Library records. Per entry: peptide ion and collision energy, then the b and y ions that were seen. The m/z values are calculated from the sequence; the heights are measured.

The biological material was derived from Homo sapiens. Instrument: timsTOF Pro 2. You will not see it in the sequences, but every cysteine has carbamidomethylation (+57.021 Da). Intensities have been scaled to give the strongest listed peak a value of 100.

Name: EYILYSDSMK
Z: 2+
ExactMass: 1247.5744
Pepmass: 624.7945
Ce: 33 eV
mass_to_charge: [293.113, 365.185, 406.197, 480.212, 519.281, 567.244, 682.345, 730.308, 843.392, 956.476, 1119.539]
ab: [49, 22, 26, 9, 19, 57, 19, 89, 100, 25, 14]
assignment: ["b2", "y3", "b3", "y4", "b4", "y5", "b5", "y6", "y7", "y8", "y9"]

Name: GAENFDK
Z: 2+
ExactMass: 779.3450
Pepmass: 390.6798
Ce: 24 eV
mass_to_charge: [262.140, 409.208, 523.251, 652.294, 723.331]
ab: [33, 34, 75, 100, 35]
assignment: ["y2", "y3", "y4", "y5", "y6"]

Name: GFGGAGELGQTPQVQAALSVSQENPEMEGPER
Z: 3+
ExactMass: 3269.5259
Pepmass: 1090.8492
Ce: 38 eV
mass_to_charge: [390.177, 401.214, 447.199, 458.236, 529.732, 576.241, 587.278, 594.253, 689.325, 701.799, 718.319, 746.347, 794.849, 847.361, 851.391, 874.405, 886.910, 922.428, 944.414, 975.453, 986.457, 1058.457, 1072.506, 1148.547, 1187.500, 1199.071, 1200.564, 1291.611, 1299.633, 1315.558, 1402.590, 1427.691, 1441.185, 1501.659, 1569.766, 1588.691]
ab: [42, 49, 47, 89, 58, 46, 71, 88, 65, 47, 77, 60, 77, 41, 83, 83, 46, 44, 100, 51, 68, 23, 30, 81, 69, 31, 38, 53, 23, 33, 27, 34, 40, 11, 34, 25]
assignment: ["b5", "y3", "b6", "y4", "y9^2+", "b7", "y5", "y10^2+", "b8", "y12^2+", "y6", "b9", "y14^2+", "y7", "y15^2+", "b10", "y16^2+", "y17^2+", "y8", "b11", "y18^2+", "y9", "b12", "y21^2+", "y10", "y22^2+", "b13", "y24^2+", "b14", "y11", "y12", "b15", "y27^2+", "y13", "b17", "y14"]

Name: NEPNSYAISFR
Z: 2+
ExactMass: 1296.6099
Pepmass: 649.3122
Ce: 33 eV
mass_to_charge: [244.093, 322.187, 341.146, 409.219, 522.303, 542.221, 593.341, 756.404, 776.321, 843.436, 889.405, 957.479, 1054.532, 1183.574]
ab: [26, 16, 36, 53, 69, 17, 22, 44, 5, 55, 11, 55, 100, 13]
assignment: ["b2", "y2", "b3", "y3", "y4", "b5", "y5", "y6", "b7", "y7", "b8", "y8", "y9", "y10"]

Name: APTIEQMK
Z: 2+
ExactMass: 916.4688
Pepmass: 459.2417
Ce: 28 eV
mass_to_charge: [270.145, 278.153, 383.229, 406.212, 512.271, 535.254, 640.330, 648.339, 749.386, 771.371, 846.439]
ab: [3, 10, 3, 9, 1, 33, 3, 45, 100, 2, 18]
assignment: ["b3", "y2", "b4", "y3", "b5", "y4", "b6", "y5", "y6", "b7", "y7"]